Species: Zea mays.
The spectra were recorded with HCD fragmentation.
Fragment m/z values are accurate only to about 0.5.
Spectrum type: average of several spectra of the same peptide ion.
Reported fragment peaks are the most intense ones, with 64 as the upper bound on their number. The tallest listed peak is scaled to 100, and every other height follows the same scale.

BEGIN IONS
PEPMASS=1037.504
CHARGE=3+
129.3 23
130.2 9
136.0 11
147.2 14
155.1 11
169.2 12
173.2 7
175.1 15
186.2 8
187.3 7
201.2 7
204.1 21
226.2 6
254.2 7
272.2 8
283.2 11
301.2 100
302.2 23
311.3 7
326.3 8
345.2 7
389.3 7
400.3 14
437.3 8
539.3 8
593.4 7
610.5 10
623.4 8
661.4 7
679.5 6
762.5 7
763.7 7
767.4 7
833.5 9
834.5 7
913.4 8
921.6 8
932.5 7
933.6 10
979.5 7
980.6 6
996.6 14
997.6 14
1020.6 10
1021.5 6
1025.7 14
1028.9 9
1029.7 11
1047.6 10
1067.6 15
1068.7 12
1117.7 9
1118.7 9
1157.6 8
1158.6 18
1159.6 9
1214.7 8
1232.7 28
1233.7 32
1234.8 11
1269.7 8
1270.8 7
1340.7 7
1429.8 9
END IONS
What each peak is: 136.0 is imm(Y) | 147.2 is y1 | 155.1 is b2 | 186.2 is y2-H2O | 204.1 is y2 | 226.2 is a3 | 254.2 is b3 | 283.2 is y3-H2O | 301.2 is y3 | 400.3 is y4 | 593.4 is b6-NH3 | 610.5 is b6 | 661.4 is y6 | 762.5 is y7 | 833.5 is y8 | 921.6 is b18^2 | 933.6 is b9 | 979.5 is y9-NH3 | 996.6 is y9 | 997.6 is y18^2 | 1067.6 is y10 | 1068.7 is y10 isotope | 1117.7 is b11 | 1158.6 is y21^2 | 1214.7 is b12-H2O | 1232.7 is b12 | 1269.7 is y11 | 1270.8 is y11 isotope | 1340.7 is y12
First choice: GPVENLADHLADPVNNNAW[Oxidation]AYATNFVPGK
ID confidence: 0.99
Molecular formula: C139H204N38O44; Share of listed intensity explained: 54%; Order taken from the database: G1-P2, E4-L6, A7-D8, L10-A11, P13-N17, N24-F25